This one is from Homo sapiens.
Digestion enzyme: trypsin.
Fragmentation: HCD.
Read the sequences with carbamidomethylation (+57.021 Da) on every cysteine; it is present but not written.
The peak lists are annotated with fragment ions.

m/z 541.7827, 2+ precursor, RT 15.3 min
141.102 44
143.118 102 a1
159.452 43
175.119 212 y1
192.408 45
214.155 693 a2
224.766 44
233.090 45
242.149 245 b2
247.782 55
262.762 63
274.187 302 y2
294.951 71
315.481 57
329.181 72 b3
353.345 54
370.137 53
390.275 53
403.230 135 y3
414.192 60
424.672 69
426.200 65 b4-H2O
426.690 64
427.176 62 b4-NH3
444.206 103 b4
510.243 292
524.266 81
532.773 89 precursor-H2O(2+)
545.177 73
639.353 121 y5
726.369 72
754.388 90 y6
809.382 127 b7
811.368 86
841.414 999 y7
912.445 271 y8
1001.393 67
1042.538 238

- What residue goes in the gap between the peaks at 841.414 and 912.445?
  A gap of 71.031 fits alanine (A), residue mass 71.037.

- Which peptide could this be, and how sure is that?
  [Acetyl]-KASDVHEVR [secure]